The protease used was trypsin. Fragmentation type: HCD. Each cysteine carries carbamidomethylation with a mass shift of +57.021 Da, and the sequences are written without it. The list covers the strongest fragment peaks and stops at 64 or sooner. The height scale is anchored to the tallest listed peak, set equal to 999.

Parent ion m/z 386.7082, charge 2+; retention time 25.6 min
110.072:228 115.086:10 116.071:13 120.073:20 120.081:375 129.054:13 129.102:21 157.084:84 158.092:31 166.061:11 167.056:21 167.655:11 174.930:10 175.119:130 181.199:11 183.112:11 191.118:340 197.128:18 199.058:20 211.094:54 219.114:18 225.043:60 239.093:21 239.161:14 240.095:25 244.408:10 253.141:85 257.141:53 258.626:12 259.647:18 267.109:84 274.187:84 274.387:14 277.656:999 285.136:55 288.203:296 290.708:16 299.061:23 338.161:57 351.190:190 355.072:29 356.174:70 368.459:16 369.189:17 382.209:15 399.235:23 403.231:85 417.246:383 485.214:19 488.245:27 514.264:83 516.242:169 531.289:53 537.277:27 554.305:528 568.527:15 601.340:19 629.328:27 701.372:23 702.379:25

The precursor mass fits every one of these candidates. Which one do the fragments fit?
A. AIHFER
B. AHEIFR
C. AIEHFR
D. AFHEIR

AFHEIR, labeled D. Tally of matched b and y ions: 3 for A, 3 for B, 3 for C and 10 for D.

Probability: 98%
Peak annotations:
- imm(H), 110.072
- imm(F), 120.081
- y1-NH3, 158.092
- y1, 175.119
- a2, 191.118
- b2, 219.114
- internal FH-CO, 257.141
- internal HE, 267.109
- y4++, 277.656
- internal FH, 285.136
- y2, 288.203
- b3-H2O, 338.161
- y5++, 351.190
- b3, 356.174
- y3-H2O, 399.235
- y3, 417.246
- b4, 485.214
- y4-NH3, 537.277
- y4, 554.305
- y5, 701.372